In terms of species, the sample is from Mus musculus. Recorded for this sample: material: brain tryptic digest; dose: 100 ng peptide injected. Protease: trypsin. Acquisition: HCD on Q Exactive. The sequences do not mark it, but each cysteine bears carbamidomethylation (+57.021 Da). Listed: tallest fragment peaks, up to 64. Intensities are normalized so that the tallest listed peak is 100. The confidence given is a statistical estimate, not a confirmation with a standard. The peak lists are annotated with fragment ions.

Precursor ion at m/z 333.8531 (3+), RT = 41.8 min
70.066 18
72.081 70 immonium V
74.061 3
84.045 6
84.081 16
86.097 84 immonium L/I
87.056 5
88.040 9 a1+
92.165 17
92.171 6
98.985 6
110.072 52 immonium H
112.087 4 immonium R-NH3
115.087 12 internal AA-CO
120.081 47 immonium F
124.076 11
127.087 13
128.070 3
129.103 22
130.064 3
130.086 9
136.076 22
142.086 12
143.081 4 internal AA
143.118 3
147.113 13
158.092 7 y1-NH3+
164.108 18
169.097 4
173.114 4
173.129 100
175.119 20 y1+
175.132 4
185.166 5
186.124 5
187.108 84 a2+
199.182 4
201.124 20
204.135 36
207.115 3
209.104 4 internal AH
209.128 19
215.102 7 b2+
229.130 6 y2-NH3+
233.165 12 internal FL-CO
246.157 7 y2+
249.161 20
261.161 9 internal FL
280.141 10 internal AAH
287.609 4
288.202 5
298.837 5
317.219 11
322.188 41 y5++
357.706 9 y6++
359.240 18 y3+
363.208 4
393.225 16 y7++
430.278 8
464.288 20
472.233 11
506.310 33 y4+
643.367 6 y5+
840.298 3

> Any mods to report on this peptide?
None to report.

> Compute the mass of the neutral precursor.
998.537 Da = 3 × (m/z − 1.00728).

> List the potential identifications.
1) DVAAHFLAR | firm

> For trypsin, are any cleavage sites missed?
No, none.

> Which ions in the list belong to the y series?
y1, y2, y3, y4, y5, y6 and y7.

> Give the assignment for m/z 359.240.
The signal at m/z 359.240 corresponds to y3+, namely the last 3 residues (LAR), charge 1+.

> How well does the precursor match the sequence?
Theoretical m/z 333.8505; mass error +7.7 ppm.